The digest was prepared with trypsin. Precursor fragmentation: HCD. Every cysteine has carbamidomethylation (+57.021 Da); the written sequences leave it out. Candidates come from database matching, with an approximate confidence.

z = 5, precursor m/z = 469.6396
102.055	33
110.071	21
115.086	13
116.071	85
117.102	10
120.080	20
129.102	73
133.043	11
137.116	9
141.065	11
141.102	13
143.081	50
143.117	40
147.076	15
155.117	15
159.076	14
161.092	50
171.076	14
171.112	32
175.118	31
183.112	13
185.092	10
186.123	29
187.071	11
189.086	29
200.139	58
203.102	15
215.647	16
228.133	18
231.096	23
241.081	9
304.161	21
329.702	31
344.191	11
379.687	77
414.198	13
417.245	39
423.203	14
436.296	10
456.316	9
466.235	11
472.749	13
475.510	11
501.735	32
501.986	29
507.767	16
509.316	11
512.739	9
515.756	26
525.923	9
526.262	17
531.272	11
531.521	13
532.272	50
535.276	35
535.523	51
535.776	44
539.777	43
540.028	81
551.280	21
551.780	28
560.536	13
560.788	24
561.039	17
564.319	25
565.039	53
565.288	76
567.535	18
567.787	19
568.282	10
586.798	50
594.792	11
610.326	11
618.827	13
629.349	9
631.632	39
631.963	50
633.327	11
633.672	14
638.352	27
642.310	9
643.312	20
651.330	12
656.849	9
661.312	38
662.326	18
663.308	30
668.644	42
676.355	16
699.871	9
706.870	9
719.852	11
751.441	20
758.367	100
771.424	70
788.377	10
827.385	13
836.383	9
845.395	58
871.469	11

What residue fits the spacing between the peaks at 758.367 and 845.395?
Difference 87.028, in line with serine (S) (residue mass 87.032).

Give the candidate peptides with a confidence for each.
STEEARKELQAAGKSPEDLER - 0.99

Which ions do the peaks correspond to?
y6+ 758.367 | y6++ 379.687 | y7+ 845.395 | y4+ 532.272 | b10++ 586.798 | a2+ 161.092 | y3+ 417.245 | y5+ 661.312 | Imm-E 102.055 | y1+ 175.118 | b2+ 189.086 | y10++ 13C 551.780 | y9++ 515.756 | y2+ 304.161 | y10++ 551.280 | b18+++ 643.312 | y18+++ 676.355 | y7++ 423.203 | b2-H2O+ 171.076 | y7-H2O+ 827.385 | y7-H2O++ 414.198 | int AGKS 344.191 | y12-NH3++ 642.310

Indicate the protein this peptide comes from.
Glucose-6-phosphate isomerase (GPI, P06744), residues 441 to 461.

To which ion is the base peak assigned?
The ion y6+ accounts for m/z 758.367: the last 6 residues (PEDLER), charge 1+.